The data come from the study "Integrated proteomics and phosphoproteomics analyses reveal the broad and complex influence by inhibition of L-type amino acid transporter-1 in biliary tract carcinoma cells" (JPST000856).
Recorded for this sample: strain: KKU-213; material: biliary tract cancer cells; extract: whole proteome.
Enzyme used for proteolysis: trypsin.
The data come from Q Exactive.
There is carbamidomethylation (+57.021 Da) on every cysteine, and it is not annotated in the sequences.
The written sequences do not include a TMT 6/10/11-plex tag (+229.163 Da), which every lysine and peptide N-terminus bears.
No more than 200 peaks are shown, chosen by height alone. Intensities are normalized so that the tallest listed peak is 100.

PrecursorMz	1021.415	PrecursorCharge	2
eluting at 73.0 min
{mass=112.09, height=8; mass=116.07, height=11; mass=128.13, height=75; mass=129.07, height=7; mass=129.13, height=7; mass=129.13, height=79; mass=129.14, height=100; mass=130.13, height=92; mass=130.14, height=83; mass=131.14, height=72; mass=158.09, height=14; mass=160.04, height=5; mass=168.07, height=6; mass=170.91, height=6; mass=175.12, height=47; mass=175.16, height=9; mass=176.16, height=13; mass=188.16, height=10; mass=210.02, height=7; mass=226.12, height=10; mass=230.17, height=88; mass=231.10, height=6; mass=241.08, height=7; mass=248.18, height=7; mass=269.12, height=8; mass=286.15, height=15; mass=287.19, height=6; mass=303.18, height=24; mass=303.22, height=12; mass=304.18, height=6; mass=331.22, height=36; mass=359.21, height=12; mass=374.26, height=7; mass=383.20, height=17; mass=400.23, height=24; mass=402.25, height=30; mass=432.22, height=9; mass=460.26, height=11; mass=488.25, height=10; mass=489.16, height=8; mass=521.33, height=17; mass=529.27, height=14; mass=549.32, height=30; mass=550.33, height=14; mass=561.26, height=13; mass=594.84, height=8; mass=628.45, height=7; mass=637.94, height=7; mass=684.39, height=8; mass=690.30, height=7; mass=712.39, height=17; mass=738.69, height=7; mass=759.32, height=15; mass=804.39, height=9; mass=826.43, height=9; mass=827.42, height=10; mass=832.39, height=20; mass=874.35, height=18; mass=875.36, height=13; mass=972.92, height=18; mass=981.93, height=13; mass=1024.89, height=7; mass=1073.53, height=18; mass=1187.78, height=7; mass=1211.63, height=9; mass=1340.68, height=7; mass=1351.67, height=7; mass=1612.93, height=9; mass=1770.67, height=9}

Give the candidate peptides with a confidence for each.
TAFYNEDDS(ph)EEEQR
Certainty: 99%
Not ruled out: n/a

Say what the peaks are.
112.09 (imm R-NH3); 128.13 (reporter); 129.13 (reporter); 129.13 (reporter); 129.14 (reporter); 130.13 (reporter); 130.14 (reporter); 131.14 (reporter); 158.09 (y(1)-NH3+); 175.12 (y(1)+); 230.17 (tag ion); 286.15 (y(2)-NH3+); 303.18 (y(2)+); 303.22 (a(1)+); 304.18 (y(2)+ isotope); 331.22 (b(1)+); 374.26 (a(2)+); 402.25 (b(2)+); 432.22 (y(3)+); 521.33 (a(3)+); 549.32 (b(3)+); 550.33 (b(3)+ isotope); 561.26 (y(4)+); 684.39 (a(4)+); 690.30 (y(5)+); 712.39 (b(4)+); 759.32 (y(6)-H3PO4+); 826.43 (b(5)+); 874.35 (y(7)-H3PO4+); 875.36 (y(7)-H3PO4+ isotope)

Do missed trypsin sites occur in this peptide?
No, none.

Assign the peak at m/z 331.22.
The identity of the m/z 331.22 peak is b(1)+: the first residue (T), charge 1+.